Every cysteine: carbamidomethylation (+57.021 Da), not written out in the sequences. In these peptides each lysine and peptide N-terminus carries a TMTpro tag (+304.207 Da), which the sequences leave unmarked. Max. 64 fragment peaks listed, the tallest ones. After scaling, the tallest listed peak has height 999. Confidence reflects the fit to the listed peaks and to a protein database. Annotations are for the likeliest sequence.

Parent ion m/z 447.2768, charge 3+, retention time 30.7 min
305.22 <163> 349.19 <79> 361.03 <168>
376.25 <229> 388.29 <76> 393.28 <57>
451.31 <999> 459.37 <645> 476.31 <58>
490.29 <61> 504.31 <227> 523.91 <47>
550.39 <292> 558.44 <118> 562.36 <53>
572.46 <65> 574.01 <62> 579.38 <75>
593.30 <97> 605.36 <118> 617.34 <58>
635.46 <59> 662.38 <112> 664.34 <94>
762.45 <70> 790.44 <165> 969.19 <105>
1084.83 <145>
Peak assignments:
305.22 intact tag
376.25 b1
451.31 y1
476.31 a2
504.31 b2
550.39 y2
605.36 b3
662.38 b4
762.45 a5
790.44 b5
Best candidate: AQTGQVK - very strong
PTMs: only the fixed ones | Intensity explained: 54% | Cleavages seen: 6 of 6 | Taxon: Homo sapiens | Neutral mass: 1338.809 Da

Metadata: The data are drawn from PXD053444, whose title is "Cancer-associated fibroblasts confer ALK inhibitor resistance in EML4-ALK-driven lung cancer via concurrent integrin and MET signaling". The biological source of the sample is Homo sapiens. Sample details: run type: fraction series; extract: whole proteome (no phospho-enrichment); tmt channels: vehicle (DMSO) or ALK inhibitor (AL1), monoculture or coculture with fibroblasts, 4 replicates each; fraction: 15. The proteins had been digested by trypsin. Measurements were performed with Q Exactive as the instrument.